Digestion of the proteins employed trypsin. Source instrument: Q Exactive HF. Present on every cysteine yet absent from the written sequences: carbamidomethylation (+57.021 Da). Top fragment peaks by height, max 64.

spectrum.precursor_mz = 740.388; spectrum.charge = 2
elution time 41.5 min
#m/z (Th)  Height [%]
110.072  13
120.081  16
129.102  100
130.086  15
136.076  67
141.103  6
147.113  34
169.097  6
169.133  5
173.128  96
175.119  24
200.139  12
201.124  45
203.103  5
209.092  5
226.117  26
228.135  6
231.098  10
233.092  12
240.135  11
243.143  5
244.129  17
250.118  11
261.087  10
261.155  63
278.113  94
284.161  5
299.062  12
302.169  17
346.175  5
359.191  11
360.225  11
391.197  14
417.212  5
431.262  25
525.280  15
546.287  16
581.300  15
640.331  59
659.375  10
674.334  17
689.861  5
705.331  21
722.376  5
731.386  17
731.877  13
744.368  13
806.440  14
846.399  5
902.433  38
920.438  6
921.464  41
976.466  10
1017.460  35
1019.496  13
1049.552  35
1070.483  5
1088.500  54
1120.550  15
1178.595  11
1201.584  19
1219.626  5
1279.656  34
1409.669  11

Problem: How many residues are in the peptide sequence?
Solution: Peptide length = 13 residues.

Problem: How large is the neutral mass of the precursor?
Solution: It comes to 1478.761 Da, via (m/z − 1.00728) × 2.

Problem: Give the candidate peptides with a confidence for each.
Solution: TVTEKDFLDAVNK
Certainty: 99%
Runners-up: none

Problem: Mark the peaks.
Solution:
| m/z | ion |
|---|---|
| 129.102 | y1-H2O |
| 173.128 | a2 |
| 261.155 | y2 |
| 640.331 | y11 2+ |
| 201.124 | b2 |
| 921.464 | y8 |
| 1049.552 | y9 |
| 1279.656 | y11 |
| 147.113 | y1 |
| 431.262 | y4 |
| 302.169 | b3 |
| 731.386 | precursor-H2O 2+ |
| 674.334 | b6 |
| 244.129 | y2-NH3 |
| 546.287 | y5 |
| 120.081 | Imm-F |
| 1120.550 | b10 |
| 525.280 | y9 2+ |
| 581.300 | y10-NH3 2+ |
| 130.086 | y1-NH3 |
| 806.440 | y7 |
| 391.197 | int KDF |
| 731.877 | precursor-NH3 2+ |
| 359.191 | int TEK |
| 360.225 | y3 |
| 1178.595 | y10 |
| 659.375 | y6 |
| 231.098 | int TE |
| 243.143 | y2-H2O |
| 1219.626 | b11 |
| 284.161 | b3-H2O |
| 689.861 | y12 2+ |
| 203.103 | int TE-CO |